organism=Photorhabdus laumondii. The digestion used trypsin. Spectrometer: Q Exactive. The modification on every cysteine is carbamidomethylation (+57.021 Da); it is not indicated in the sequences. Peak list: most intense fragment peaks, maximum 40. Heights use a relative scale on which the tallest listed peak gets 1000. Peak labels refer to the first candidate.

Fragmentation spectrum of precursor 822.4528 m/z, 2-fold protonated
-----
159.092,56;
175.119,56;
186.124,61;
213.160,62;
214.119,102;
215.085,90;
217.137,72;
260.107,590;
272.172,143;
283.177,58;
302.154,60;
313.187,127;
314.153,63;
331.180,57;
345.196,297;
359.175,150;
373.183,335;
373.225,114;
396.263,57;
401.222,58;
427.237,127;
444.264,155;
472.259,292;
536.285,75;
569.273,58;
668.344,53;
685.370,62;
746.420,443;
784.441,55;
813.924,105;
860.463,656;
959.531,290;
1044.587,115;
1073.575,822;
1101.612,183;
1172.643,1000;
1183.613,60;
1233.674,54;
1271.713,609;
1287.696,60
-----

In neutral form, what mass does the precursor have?
That works out to 1642.891 Da: (m/z − 1.00728) × 2.

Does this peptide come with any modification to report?
None to report.

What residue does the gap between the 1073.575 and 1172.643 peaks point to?
The match is valine (V): gap 99.068, residue mass 99.068.

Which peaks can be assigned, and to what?
mz,ion
175.119,y1 +R
272.172,y2 +P
536.285,y4 +YT
746.420,y6 +PL
860.463,y7 +N
959.531,y8 +V
1073.575,y9 +N
1172.643,y10 +V
260.107,b3 +AGM
472.259,b5 +IV
685.370,b7 +VN
784.441,b8 +V
668.344,b7-NH3
444.264,a5
186.124,internal VN-CO
213.160,internal IV
214.119,internal VN
302.154,internal GMI
313.187,internal VVN
401.222,internal GMIV
427.237,internal VNVN

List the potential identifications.
AGMIVVNVNPLYTPR (firm)

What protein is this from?
Long-chain-fatty-acid--CoA ligase (fadD, A0A6L9JQ03), residues 97 to 111.

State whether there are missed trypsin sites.
No.

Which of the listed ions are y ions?
y1, y2, y4, y6, y7, y8, y9 and y10.

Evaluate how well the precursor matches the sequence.
The m/z calculates to 822.4505, so the error is +2.8 ppm.